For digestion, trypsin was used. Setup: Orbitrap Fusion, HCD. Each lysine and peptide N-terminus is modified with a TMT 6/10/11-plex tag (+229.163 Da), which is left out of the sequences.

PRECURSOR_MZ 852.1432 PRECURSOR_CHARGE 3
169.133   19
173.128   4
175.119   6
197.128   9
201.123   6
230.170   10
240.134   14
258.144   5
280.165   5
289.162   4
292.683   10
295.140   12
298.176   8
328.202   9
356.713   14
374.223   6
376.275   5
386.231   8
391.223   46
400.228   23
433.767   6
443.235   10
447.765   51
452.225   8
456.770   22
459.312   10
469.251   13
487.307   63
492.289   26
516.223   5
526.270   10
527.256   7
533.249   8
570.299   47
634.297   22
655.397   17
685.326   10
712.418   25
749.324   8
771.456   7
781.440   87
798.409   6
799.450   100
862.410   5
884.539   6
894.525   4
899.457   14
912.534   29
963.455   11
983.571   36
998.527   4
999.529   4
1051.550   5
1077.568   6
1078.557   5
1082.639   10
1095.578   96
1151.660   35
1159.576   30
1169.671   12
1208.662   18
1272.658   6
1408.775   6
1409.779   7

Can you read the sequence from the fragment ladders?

For the precursor at m/z 852.1432 in charge state 3+, the neutral mass is 2553.408 Da.

Here is the y series, read from the C-terminus and starting from water plus a proton (19.018):
y1 175.119: +156.101 = R
y2 289.162: +114.043 = N
y4 533.249: +244.087 = tentatively D + E, or M(+15.99) + P, order unknown
y5 634.297: +101.048 = T
y6 749.324: +115.027 = D
y7 862.410: +113.086 = L/I
y8 963.455: +101.045 = T
y10 1159.576: +196.121 = tentatively P + V, order unknown
y11 1272.658: +113.082 = L/I
The gap from the last y ion to the whole peptide (MH+) is 1281.76, which corresponds to a gap (residues unknown)

Here is the b series, read from the N-terminus and starting from a proton (1.007):
b2 374.223: +373.216 = tentatively G + S, after taking off the terminal +229.16, order unknown
b3 487.307: +113.084 = L/I
b5 655.397: +168.090 = tentatively A + P, order unknown
b6 712.418: +57.021 = G
b7 799.450: +87.032 = S
b8 912.534: +113.084 = L/I
b9 983.571: +71.037 = A
b10 1082.639: +99.068 = V
b11 1169.671: +87.032 = S

Across the two ladders, b 1169.671 to the complement of y 1272.658: 113.09 = L/I

Sequence with mass gaps: [373.216 Da]L[168.090 Da]GSLAVSLL[196.121 Da]TLDT[244.087 Da]NR. Leu and Ile weigh the same, so both are written L.

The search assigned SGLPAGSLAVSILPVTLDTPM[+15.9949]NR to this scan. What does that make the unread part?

373.216 = [+229.1629]-SG (calculated 373.216)
168.090 = PA (calculated 168.090)
196.121 = PV (calculated 196.121)
244.087 = PM[+15.9949] (calculated 244.088)
The whole peptide comes to 2553.404 Da, against 2553.408 measured.

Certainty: 99%
What each peak is: 175.119 [y1]; 289.162 [y2]; 533.249 [y4]; 634.297 [y5]; 749.324 [y6]; 862.410 [y7]; 963.455 [y8]; 1159.576 [y10]; 1272.658 [y11]; 374.223 [b2]; 487.307 [b3]; 655.397 [b5]; 712.418 [b6]; 799.450 [b7]; 912.534 [b8]; 983.571 [b9]; 1082.639 [b10]; 1169.671 [b11]; 469.251 [y4-CH4SO]; 516.223 [y4-NH3]; 570.299 [y5-CH4SO]; 685.326 [y6-CH4SO]; 798.409 [y7-CH4SO]; 899.457 [y8-CH4SO]; 998.527 [y9-CH4SO]; 1095.578 [y10-CH4SO]; 1208.662 [y11-CH4SO]; 1408.775 [y13-CH4SO]; 781.440 [b7-H2O]; 894.525 [b8-H2O]; 1151.660 [b11-H2O]; 459.312 [a3]; 771.456 [a7]; 884.539 [a8]; 169.133 [internal PV-CO]; 173.128 [internal SL-CO]; 197.128 [internal PV]; 201.123 [internal SL]; 240.134 [internal GSL-H2O]; 258.144 [internal GSL]; 280.165 [internal PVT-H2O]; 298.176 [internal PVT]; 230.170 [cleaved tag]; 999.529 [y9-CH4SO isotope]; 1409.779 [y13-CH4SO isotope]